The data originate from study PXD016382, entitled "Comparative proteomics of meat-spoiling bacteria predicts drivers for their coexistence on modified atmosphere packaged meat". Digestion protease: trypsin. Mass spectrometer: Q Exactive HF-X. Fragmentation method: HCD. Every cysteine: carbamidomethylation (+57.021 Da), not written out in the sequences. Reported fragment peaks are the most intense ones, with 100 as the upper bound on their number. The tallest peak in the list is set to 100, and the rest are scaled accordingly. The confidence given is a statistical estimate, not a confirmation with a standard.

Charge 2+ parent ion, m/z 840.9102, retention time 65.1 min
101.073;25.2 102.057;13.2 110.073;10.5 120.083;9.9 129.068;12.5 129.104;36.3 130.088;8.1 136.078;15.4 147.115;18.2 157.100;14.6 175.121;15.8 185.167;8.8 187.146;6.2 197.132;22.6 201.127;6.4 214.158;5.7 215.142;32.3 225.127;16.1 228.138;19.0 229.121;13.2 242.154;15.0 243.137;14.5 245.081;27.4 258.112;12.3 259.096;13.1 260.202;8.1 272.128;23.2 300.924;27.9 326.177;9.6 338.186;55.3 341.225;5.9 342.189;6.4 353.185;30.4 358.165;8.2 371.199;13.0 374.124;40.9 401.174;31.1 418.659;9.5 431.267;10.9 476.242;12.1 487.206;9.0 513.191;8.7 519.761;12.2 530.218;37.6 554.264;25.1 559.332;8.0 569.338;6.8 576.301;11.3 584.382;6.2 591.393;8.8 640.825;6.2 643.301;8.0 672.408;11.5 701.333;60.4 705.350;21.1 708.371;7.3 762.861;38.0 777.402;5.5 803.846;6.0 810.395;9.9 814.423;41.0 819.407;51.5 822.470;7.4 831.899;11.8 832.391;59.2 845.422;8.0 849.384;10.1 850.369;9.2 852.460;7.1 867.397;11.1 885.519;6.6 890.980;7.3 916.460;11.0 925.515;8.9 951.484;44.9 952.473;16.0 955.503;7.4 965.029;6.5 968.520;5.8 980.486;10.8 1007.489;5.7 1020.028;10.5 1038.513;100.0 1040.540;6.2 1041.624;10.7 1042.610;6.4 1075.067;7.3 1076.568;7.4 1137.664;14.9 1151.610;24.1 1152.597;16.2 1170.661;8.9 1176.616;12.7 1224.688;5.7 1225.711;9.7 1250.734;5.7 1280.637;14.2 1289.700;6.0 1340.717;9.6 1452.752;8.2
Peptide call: (carb)-IDEEISHIFSEYR (prob. 85%)
Calculated monoisotopic mass: 1679.7791 Da; Precursor error: +15.9 ppm; Matched intensity: 58%; Bonds covered: 11 of 12; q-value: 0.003; Measured neutral mass: 1679.806 Da
Annotated peaks: {"Imm-E": 102.06, "Imm-H": 110.07, "Imm-F": 120.08, "a1+": 129.10, "Imm-Y": 136.08, "b1+": 157.10, "y1+": 175.12, "internal IS": 201.13, "internal EI-CO": 215.14, "internal EI-H2O": 225.13, "internal EI": 243.14, "internal DE": 245.08, "internal EE": 259.10, "b2+": 272.13, "y2+": 338.19, "internal DEE": 374.12, "b3+": 401.17, "y7++": 476.24, "y8++": 519.76, "b4+": 530.22, "y4+": 554.26, "y9++": 576.30, "y10++": 640.83, "b5+": 643.30, "y5+": 701.33, "y11++": 705.35, "y12++": 762.86, "y6+": 814.42, "prec-H2O++": 831.90, "prec-NH3++": 832.39, "b7-H2O+": 849.38, "b7+": 867.40, "y7+": 951.48, "b8+": 980.49, "y8+": 1038.51, "y9+": 1151.61, "y10+": 1280.64}